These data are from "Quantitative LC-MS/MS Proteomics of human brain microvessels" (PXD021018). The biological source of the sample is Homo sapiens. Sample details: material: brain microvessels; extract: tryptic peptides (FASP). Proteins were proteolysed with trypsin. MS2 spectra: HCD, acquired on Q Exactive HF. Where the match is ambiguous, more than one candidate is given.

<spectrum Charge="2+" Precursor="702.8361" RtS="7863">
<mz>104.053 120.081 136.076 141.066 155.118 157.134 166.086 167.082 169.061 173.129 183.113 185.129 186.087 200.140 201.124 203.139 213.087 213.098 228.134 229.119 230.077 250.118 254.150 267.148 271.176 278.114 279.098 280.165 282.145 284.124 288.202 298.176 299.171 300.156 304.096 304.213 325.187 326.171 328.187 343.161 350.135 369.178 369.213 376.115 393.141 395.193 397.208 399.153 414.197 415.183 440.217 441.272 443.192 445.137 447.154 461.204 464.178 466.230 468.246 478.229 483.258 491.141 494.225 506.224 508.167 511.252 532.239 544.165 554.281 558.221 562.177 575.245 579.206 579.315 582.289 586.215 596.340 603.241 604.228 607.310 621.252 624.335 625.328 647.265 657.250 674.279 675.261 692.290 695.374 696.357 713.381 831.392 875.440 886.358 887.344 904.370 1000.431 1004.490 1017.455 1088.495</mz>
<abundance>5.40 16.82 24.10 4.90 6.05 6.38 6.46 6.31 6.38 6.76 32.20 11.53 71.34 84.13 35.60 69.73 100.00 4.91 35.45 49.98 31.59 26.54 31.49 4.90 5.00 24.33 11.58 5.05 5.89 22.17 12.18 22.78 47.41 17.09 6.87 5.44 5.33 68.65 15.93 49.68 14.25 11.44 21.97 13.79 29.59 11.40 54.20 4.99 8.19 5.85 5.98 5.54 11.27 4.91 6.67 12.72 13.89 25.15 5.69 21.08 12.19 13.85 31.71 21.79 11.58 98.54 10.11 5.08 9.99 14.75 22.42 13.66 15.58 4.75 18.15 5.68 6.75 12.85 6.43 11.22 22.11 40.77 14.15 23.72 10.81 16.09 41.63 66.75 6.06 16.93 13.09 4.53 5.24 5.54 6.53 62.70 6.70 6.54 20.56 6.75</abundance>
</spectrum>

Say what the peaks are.
imm Y (136.08) | y2-H2O (185.13) | a2 (201.12) | y2 (203.14) | b2 (229.12) | internal-DAP (284.12) | y3-H2O (299.17) | y3-NH3 (300.16) | internal-PDI (326.17) | b3 (343.16) | internal-YDA (350.14) | internal-DNY (393.14) | internal-APDI (397.21) | internal-DAPD (399.15) | internal-DIAN (414.20) | internal-NYDA (464.18) | a4 (478.23) | b4 (506.22) | internal-DNYD (508.17) | internal-PDIAN (511.25) | b5-H2O (603.24) | b5-NH3 (604.23) | b5 (621.25) | internal-PDIANI (624.34) | b6-H2O (674.28) | b6-NH3 (675.26) | b6 (692.29) | y7-H2O (695.37) | y7-NH3 (696.36) | y7 (713.38) | b8-H2O (886.36) | b8-NH3 (887.34) | b8 (904.37) | b9-NH3 (1000.43) | b9 (1017.46) | b10 (1088.50)

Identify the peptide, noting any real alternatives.
- LDNYDAPDIANIA - near certain

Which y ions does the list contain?
y2 and y7.

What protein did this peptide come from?
Clathrin heavy chain 1 (CLTC, Q00610), residues 1047 to 1059.

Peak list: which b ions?
b2, b3, b4, b5, b6, b8, b9 and b10.